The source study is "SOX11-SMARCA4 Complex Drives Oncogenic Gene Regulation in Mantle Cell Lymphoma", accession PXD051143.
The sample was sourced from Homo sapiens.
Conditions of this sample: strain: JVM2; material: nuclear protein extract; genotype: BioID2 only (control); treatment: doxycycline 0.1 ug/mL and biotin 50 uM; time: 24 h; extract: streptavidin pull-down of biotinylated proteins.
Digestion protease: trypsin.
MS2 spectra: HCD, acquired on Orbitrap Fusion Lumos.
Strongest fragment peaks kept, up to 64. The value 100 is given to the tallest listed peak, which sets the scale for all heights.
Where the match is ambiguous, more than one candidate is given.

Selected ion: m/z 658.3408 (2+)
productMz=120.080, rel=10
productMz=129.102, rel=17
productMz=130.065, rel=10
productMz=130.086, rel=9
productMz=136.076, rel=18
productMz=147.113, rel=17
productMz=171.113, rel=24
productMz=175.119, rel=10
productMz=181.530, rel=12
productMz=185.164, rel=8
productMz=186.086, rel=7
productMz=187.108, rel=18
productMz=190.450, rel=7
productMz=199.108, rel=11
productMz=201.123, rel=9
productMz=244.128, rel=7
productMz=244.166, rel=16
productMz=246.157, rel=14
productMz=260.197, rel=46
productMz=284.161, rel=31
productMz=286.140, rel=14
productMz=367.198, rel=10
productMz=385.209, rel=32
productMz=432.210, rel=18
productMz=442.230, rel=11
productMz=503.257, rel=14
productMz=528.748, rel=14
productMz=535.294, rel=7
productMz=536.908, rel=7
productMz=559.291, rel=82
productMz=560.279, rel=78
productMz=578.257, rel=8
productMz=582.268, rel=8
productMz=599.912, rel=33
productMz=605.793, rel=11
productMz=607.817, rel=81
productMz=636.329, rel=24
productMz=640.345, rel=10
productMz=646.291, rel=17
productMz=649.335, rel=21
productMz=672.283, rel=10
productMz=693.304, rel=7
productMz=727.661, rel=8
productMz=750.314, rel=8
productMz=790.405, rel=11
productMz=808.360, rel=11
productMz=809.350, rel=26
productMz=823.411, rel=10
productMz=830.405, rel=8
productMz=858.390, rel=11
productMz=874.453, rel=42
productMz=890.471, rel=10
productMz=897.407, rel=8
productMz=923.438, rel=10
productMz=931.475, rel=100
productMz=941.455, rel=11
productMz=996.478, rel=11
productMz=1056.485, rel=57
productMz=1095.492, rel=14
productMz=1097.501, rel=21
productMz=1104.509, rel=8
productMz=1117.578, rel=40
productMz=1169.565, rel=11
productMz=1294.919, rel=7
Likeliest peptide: TPK[Carboxymethyl]GPSSVEDIK
Assignment confidence: more likely than not, 75%
Other contenders: another sequence or form [less likely, 25%]
Observed mass: 1314.667 Da
Peak labels: 129.102 (y1-18), 130.086 (y1-17), 147.113 (y1), 171.113 (a2), 187.108 (int. SV), 199.108 (b2), 244.128 (int. K[Carboxymethyl]G), 260.197 (y2), 284.161 (int. PK[Carboxymethyl]), 367.198 (b3-18), 385.209 (b3), 442.230 (b4), 528.748 (b10^2+), 559.291 (y10^2+), 607.817 (y11^2+), 649.335 (parent-18^2+), 874.453 (y8), 931.475 (y9), 941.455 (b9), 1056.485 (b10), 1117.578 (y10), 1169.565 (b11)